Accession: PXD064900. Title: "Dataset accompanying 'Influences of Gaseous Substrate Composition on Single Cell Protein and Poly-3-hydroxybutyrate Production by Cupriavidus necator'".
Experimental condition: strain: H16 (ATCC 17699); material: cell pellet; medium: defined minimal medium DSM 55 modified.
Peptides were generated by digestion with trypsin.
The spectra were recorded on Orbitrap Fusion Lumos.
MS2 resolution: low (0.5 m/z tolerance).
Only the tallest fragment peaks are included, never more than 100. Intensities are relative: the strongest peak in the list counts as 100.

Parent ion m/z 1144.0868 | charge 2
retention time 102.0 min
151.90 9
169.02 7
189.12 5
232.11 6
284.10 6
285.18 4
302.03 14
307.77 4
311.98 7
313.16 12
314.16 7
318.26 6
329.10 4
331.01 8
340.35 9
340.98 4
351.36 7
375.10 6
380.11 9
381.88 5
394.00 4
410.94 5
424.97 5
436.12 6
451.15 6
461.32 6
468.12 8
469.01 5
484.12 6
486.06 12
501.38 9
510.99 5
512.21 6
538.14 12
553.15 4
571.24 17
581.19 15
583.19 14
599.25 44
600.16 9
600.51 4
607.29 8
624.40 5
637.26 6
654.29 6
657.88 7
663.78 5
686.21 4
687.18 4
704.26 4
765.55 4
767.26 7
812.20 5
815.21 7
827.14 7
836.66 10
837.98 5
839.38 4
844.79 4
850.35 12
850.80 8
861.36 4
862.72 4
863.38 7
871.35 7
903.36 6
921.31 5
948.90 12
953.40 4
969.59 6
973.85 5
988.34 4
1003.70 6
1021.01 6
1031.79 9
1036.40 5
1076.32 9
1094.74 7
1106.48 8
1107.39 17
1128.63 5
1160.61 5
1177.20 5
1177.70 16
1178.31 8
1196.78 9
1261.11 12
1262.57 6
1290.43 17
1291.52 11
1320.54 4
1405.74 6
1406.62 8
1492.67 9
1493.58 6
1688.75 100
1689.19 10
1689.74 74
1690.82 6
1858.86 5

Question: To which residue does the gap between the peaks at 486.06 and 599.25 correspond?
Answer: Subtraction gives 113.19, which matches the residue mass of leucine or isoleucine (L/I) (113.08).

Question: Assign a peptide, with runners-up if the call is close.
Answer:
* TAQQGIPVSDLAANAPSQYTVR, 99%

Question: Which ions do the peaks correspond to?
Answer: b(3)-17 at 284.10 | y(3) at 375.10 | b(5)-18 at 468.12 | b(5) at 486.06 | y(4) at 538.14 | a(6) at 571.24 | b(6)-18 at 581.19 | b(6) at 599.25 | b(6) M+1 at 600.16 | a(8) at 767.26 | y(7) at 850.35 | y(8)-18 at 903.36 | y(8) at 921.31 | y(10) at 1106.48 | y(11)-17 at 1160.61 | y(11) at 1177.70 | y(12) at 1290.43 | y(12) M+1 at 1291.52 | y(13) at 1405.74 | y(14) at 1492.67 | y(14) M+1 at 1493.58 | y(16) at 1688.75 | y(18) at 1858.86

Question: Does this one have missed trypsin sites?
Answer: There are none.

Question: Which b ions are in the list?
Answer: b5 and b6.

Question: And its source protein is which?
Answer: LysM peptidoglycan-binding domain-containing protein (H16_A3701, Q0K5G4), residues 59 to 80.